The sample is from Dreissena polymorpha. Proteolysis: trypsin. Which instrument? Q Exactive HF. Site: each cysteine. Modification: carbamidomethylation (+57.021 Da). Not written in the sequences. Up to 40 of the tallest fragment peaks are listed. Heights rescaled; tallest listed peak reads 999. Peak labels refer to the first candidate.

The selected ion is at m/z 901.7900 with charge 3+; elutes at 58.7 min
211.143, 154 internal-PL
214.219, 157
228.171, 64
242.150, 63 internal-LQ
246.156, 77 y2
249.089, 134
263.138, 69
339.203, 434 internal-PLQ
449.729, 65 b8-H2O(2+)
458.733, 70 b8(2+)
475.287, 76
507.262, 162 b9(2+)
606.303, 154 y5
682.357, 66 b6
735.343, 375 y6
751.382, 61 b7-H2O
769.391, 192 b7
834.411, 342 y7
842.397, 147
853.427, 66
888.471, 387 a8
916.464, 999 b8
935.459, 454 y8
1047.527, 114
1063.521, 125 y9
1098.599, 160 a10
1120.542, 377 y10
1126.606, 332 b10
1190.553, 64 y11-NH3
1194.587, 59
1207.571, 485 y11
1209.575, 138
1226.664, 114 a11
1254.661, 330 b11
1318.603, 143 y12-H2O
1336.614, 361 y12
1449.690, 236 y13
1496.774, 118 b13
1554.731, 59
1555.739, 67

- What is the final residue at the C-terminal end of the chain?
  R, arginine.

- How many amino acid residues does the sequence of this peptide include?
  Its length is 24 residues.

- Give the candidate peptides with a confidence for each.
  RPAQTQSFPLQLESGQTVECTVAR - 99%